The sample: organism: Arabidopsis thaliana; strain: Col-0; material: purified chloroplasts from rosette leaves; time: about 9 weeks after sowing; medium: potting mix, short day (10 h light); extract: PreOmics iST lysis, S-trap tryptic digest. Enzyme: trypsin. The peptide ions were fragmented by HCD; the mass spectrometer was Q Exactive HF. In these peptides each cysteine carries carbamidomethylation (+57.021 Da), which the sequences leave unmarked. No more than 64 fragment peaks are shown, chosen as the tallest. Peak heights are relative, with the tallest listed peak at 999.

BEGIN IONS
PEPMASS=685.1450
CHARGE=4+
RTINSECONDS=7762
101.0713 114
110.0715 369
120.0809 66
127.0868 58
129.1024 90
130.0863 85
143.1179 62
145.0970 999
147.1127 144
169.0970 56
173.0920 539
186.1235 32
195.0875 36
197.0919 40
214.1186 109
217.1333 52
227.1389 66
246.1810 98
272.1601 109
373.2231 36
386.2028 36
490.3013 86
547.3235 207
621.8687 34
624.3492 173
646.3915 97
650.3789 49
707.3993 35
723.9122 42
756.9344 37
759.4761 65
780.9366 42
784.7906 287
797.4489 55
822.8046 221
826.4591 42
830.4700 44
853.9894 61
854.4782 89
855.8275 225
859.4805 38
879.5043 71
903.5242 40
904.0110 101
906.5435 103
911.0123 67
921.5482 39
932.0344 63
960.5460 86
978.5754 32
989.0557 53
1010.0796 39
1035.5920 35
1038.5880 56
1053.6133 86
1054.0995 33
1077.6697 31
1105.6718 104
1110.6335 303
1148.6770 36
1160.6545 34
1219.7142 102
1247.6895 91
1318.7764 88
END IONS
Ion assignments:
mz,ion
110.0715,imm H
120.0809,imm F
129.1024,y1-H2O
130.0863,y1-NH3
145.0970,a2
147.1127,y1
173.0920,b2
186.1235,int. VN-CO
195.0875,int. HG
214.1186,int. VN
246.1810,y2
272.1601,b3
386.2028,b4
490.3013,y4
547.3235,y5
624.3492,y11^2
646.3915,y6
759.4761,y7
784.7906,y22^3
822.8046,y23^3
855.8275,y24^3
879.5043,y25^3
906.5435,y8
1053.6133,y9
1110.6335,y10
1247.6895,y11
Top hit: TAVNPLLRGVEVGLAHGFFLVGPFVK
Certainty: 0.99
Other contenders: nothing close
PTMs: none
Elemental formula: C131H205N33O31
Explained intensity: 69%
Cleavages seen: 14 of 25
Protein match: Photosystem I reaction center subunit XI, chloroplastic (PSAL, Q9SUI4)
Location: 96-121